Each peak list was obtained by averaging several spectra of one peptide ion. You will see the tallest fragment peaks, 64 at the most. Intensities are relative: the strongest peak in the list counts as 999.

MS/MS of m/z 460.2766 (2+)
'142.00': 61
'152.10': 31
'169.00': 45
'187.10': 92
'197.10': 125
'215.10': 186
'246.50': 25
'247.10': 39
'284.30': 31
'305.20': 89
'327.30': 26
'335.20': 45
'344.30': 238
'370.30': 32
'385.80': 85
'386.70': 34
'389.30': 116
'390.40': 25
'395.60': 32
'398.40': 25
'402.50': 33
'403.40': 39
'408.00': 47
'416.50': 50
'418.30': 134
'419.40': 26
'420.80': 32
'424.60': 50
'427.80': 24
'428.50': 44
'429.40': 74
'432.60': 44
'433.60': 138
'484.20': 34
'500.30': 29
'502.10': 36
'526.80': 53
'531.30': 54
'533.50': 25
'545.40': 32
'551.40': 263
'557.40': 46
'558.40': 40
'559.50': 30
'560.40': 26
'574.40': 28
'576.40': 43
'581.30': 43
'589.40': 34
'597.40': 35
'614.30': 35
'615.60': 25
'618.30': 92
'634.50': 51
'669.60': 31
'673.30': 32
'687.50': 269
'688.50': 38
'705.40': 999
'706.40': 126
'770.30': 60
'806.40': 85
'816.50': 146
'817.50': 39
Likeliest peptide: LTSSIISAK
P(correct): 99%
Chemical formula: C40H74N10O14
Theoretical neutral mass: 918.5386 Da
Protein's organism: Schizosaccharomyces pombe
Residues whose order the peaks leave open: S7-K9
Marked peaks:
ion	m/z
y7	705.40
y7-18^2+	344.30
b2	215.10
y4	418.30
y7 isotope	706.40
b2-18	197.10
b4	389.30
a2	187.10
y6	618.30
y3	305.20
y8	806.40
y5	531.30
b6-18	597.40
b5-18	484.20
y4 isotope	419.40
b4 isotope	390.40

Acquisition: Species of origin: Schizosaccharomyces pombe. MS2 fragmentation method: CID. Fragment m/z values are accurate only to about 0.5.